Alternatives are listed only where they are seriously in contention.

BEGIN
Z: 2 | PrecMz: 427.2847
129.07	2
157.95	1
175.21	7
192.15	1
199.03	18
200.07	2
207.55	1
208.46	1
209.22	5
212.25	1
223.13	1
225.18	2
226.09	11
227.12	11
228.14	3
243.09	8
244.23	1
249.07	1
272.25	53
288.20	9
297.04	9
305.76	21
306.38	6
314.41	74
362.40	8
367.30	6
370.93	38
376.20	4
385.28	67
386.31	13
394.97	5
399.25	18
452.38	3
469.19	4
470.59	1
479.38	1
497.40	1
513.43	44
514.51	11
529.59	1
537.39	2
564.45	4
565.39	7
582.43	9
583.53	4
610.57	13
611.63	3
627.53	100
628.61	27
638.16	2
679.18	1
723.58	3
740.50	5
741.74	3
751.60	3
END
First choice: LLNKIPR, 99%
Mods: none | Calculated monoisotopic mass: 852.5545 Da | Bonds covered: 6 of 6 | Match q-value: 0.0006 | Protein: DNA integrity scanning protein DisA (disA, P37573) | Location: 296-302 | Residues whose order the peaks leave open: none
Assigned peaks: {"175.21": "y1", "209.22": "b2-H2O", "227.12": "b2", "272.25": "y2", "314.41": "y5 2+", "367.30": "y3-H2O", "370.93": "y6 2+", "385.28": "y3", "386.31": "y3 isotope", "452.38": "b4-NH3", "513.43": "y4", "514.51": "y4 isotope", "564.45": "b5-H2O", "565.39": "b5-NH3", "582.43": "b5", "583.53": "b5 isotope", "627.53": "y5", "628.61": "y5 isotope", "723.58": "y6-NH3", "740.50": "y6"}

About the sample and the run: The sample originates from Bacillus subtilis subsp. subtilis str. 168. Sample details: strain: 168; material: cells; medium: LB; extract: anti-FLAG affinity pull-down, in-gel tryptic digest. The digesting enzyme was trypsin. Instrument: Q Exactive Plus. Fragment masses are of low resolution, good to about 0.5 m/z.